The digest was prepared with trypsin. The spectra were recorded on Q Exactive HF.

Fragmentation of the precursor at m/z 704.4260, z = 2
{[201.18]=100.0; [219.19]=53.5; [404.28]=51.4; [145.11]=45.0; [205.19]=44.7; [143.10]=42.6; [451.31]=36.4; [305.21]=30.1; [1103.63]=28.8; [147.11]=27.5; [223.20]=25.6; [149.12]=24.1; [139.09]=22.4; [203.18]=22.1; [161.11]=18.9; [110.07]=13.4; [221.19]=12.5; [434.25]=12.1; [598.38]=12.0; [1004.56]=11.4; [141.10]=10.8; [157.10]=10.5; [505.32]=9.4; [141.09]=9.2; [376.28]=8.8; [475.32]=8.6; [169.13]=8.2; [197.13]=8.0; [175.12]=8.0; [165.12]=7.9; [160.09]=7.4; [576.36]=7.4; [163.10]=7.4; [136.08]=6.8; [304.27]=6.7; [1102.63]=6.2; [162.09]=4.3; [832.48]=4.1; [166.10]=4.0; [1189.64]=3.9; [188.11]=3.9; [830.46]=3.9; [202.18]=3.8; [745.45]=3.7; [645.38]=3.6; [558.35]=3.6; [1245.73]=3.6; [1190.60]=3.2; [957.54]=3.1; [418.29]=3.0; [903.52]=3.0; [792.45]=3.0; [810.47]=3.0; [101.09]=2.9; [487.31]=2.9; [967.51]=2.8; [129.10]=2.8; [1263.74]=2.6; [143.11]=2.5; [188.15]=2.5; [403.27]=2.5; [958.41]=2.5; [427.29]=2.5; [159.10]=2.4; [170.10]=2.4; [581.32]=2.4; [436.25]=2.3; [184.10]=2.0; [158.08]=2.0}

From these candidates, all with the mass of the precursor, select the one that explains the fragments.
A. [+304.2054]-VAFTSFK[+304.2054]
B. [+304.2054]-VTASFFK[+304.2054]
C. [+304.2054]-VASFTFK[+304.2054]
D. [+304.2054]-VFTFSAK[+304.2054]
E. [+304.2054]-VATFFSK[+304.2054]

B, i.e. [+304.2054]-VTASFFK[+304.2054]. b and y ion matches: 7 for A, 11 for B, 7 for C, 4 for D and 7 for E.

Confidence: 99%
Assigned peaks:
m/z 404.28: b1
m/z 451.31: y1
m/z 305.21: whole tag
m/z 598.38: y2
m/z 1004.56: y6
m/z 505.32: b2
m/z 376.28: a1
m/z 576.36: b3
m/z 832.48: y4
m/z 745.45: y3
m/z 645.38: b4-18
m/z 558.35: b3-18
m/z 957.54: b6
m/z 903.52: y5
m/z 792.45: b5-18
m/z 810.47: b5
m/z 487.31: b2-18